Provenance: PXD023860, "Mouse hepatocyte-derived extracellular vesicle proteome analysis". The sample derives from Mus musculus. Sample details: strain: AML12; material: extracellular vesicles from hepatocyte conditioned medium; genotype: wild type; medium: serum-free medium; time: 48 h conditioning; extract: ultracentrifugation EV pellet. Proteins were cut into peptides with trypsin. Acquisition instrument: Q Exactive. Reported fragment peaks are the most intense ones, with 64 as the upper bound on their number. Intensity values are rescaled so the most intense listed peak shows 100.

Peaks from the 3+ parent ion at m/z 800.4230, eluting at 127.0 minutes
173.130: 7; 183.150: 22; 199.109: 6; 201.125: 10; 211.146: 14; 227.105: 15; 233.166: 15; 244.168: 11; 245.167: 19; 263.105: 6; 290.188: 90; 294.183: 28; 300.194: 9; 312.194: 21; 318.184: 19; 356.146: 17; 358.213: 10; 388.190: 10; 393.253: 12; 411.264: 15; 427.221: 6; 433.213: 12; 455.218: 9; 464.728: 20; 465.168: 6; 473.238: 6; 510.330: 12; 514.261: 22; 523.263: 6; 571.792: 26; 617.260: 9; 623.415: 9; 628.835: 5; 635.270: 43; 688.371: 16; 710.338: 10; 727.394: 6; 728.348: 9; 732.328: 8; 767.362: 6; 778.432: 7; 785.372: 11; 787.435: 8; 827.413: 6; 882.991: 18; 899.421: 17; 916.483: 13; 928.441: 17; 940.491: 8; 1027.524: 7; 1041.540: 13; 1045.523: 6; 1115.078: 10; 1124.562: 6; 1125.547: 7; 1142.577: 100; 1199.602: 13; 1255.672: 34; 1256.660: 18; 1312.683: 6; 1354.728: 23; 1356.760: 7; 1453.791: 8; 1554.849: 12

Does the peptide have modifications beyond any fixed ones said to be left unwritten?
Yes; carbamidomethylation on the N-terminus.

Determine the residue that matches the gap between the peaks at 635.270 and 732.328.
The residue matching the gap of 97.058 is proline (P), residue mass 97.053.

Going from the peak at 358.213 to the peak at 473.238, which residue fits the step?
Observed difference: 115.025. Matching residue: aspartate (D). Residue mass: 115.027.

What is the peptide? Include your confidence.
[Carbamidomethyl]-LFDSDPITVVLPEEVSKDNPK [probable, 85%]; anything else [unlikely, 15%]

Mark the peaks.
244.168 -> y2, 358.213 -> y3, 473.238 -> y4, 688.371 -> y6, 787.435 -> y7, 916.483 -> y8, 523.263 -> y9++, 1142.577 -> y10, 571.792 -> y10++, 1255.672 -> y11, 1453.791 -> y13, 727.394 -> y13++, 1554.849 -> y14, 882.991 -> y16++, 1041.540 -> y19++, 1115.078 -> y20++, 318.184 -> b2, 433.213 -> b3, 635.270 -> b5, 732.328 -> b6, 1045.523 -> b9, 1354.728 -> b12, 514.261 -> y9-H2O++, 1124.562 -> y10-H2O, 1125.547 -> y10-NH3, 617.260 -> b5-H2O, 827.413 -> b7-H2O, 928.441 -> b8-H2O, 1027.524 -> b9-H2O, 290.188 -> a2, 173.130 -> internal-TV-CO, 183.150 -> internal-PI-CO, 199.109 -> internal-PE-CO, 201.125 -> internal-TV, 211.146 -> internal-PI, 227.105 -> internal-PE, 263.105 -> internal-FD, 294.183 -> internal-PIT-H2O, 300.194 -> internal-TVV, 312.194 -> internal-PIT, 356.146 -> internal-PEE, 411.264 -> internal-PITV, 427.221 -> internal-DPIT, 455.218 -> internal-PEEV, 465.168 -> internal-FDSD, 510.330 -> internal-PITVV, 623.415 -> internal-PITVVL